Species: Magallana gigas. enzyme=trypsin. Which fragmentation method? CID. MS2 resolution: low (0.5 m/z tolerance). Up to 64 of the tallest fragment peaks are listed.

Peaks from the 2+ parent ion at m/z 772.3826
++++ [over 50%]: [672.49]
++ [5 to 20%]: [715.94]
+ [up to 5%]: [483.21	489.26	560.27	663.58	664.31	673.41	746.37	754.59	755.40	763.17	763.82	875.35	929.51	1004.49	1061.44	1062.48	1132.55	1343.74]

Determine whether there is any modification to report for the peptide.
The answer is no.

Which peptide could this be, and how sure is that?
ISPNAGEESVANIDK, near certain

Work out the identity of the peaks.
b5 483.21; y4 489.26; y5 560.27; y13(2+) 672.49; y14(2+) 715.94; parent-H2O(2+) 763.17; y8 875.35; y10 1061.44; y10 M+1 1062.48

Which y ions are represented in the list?
y4, y5, y8, y10, y13 and y14.

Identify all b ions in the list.
b5.